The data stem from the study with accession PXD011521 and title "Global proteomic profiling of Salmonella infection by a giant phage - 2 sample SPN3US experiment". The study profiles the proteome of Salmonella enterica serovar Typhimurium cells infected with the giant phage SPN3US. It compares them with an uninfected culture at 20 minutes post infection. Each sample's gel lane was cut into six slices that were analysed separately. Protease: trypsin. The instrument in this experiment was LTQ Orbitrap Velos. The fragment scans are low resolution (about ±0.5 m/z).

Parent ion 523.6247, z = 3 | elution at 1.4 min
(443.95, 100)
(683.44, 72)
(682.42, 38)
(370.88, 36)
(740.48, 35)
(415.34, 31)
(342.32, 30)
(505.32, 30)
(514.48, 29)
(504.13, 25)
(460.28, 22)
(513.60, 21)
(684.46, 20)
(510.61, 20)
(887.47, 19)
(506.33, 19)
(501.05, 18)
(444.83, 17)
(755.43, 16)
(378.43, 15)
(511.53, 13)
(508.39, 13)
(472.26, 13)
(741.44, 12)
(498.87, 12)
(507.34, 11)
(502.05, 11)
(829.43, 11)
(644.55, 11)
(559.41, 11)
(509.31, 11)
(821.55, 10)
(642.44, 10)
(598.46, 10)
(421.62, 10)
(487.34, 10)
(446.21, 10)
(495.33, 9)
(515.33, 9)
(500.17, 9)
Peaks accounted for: [(443.95, "b9(2+)"), (683.44, "y6"), (682.42, "b7"), (370.88, "y7(2+)"), (740.48, "y7"), (415.34, "b8(2+)"), (684.46, "y6 isotope"), (887.47, "y8"), (501.05, "y9(2+)"), (472.26, "b5"), (741.44, "y7 isotope"), (829.43, "b8"), (598.46, "b12(2+)"), (487.34, "y4")]
Peptide candidates:
1. [Acetyl]-AAGETPLFGPVLNIK	85%
PTMs: acetylation on the N-terminus | Elemental formula: C73H117N17O21 | Error: -5.6 ppm | Bonds covered: 7 of 14 | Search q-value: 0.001 | Observed mass: 1567.852 Da | Residues the ladder does not order: A1-T5, P10-V11, N13-K15